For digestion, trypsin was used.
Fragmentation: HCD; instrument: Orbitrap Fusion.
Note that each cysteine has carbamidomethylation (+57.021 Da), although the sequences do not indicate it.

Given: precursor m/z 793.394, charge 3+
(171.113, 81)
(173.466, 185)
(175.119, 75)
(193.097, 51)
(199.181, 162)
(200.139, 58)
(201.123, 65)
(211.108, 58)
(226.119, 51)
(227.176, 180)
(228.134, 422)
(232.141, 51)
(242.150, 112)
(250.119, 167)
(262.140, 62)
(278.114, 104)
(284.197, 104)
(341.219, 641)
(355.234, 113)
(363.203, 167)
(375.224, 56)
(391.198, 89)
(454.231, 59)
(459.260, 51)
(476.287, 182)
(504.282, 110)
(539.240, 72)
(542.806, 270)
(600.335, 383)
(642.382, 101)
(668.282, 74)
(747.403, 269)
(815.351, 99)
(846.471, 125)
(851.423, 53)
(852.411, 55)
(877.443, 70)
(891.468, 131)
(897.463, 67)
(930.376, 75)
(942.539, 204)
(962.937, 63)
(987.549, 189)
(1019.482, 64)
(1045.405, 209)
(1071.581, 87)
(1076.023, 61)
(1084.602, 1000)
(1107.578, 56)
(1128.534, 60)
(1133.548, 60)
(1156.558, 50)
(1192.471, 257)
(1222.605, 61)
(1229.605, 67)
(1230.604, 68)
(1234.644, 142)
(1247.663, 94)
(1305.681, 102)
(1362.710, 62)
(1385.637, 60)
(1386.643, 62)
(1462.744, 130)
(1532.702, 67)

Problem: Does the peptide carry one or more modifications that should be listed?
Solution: Yes. To be listed: deamidation on N11.

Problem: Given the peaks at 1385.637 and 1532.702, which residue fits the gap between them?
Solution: The spacing comes out at 147.065. That corresponds to phenylalanine (F), residue mass 147.068.

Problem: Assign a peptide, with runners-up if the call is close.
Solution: INLIGEHTDYN(+0.98)GGFVFPGAIDK
Estimated confidence: 0.99

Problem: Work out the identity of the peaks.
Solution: a2 (200.14); b2-NH3 (211.11); internal PGA (226.12); b2 (228.13); internal GAI (242.15); y2 (262.14); internal LIG (284.20); b3 (341.22); y3 (375.22); internal PGAID (454.23); y6 (600.34); y7 (747.40); y8 (846.47); y18²⁺ (962.94); y19²⁺ (1019.48); y20²⁺ (1076.02); y11 (1107.58); b10 (1156.56); y12 (1222.61); b13 (1385.64); b13 13C (1386.64); b14 (1532.70)